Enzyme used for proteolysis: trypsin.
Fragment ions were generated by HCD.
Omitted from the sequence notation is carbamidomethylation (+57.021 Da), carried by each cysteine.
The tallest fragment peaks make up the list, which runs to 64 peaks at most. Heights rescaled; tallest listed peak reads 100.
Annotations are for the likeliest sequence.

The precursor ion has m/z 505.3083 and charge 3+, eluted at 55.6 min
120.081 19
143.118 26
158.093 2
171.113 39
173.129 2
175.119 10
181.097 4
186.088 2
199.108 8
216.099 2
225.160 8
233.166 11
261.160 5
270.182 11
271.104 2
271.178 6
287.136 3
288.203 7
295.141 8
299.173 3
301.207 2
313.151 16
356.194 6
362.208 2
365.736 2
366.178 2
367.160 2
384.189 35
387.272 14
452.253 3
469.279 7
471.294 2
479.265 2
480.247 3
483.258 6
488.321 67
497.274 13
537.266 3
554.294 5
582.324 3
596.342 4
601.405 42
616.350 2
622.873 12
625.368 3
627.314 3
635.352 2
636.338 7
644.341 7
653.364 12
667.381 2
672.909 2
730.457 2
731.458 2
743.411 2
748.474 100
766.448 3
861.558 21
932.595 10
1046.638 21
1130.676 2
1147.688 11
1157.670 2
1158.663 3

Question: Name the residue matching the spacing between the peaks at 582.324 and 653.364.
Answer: The observed gap, 71.040, agrees with the residue mass of alanine (A), 71.037.

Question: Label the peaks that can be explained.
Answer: y6 (748.474) | y4 (488.321) | y5 (601.405) | b2 (171.113) | int(PTNA) (384.189) | a2 (143.118) | y9 (1046.638) | y7 (861.558) | immonium F (120.081) | int(PTN) (313.151) | y3 (387.272) | int(PTNAI) (497.274) | y11(2+) (622.873) | b7 (653.364) | int(IF-CO) (233.166) | y10 (1147.688) | b3 (270.182) | y1 (175.119) | y8 (932.595) | int(PTN-H2O) (295.141) | int(PT) (199.108) | int(PTNAIF) (644.341) | y2 (288.203) | b7-NH3 (636.338) | y2-NH3 (271.178) | int(IF) (261.160) | int(PT-H2O) (181.097) | b6 (582.324) | int(TNA) (287.136) | a7 (625.368) | int(NAI) (299.173) | b8 (766.448) | int(TN) (216.099) | y6-H2O(2+) (365.736) | b7-H2O (635.352) | y5(2+) (301.207) | y1-NH3 (158.093) | y4-NH3 (471.294) | y6-H2O (730.457) | int(FIT) (362.208) | int(NA) (186.088)

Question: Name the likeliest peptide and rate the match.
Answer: GLVPTNAIFITVLR [very strong, 99%]

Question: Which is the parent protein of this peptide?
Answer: Galactosylceramide sulfotransferase (GAL3ST1, Q99999), residues 151 to 164.

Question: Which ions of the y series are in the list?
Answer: y1, y2, y3, y4, y5, y6, y7, y8, y9, y10 and y11.

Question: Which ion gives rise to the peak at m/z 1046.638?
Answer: You are looking at y9 at m/z 1046.638, which corresponds to the last 9 residues (NAIFITVLR), charge 1+.

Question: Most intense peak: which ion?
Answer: m/z 748.474 = y6; the last 6 residues (FITVLR), charge 1+.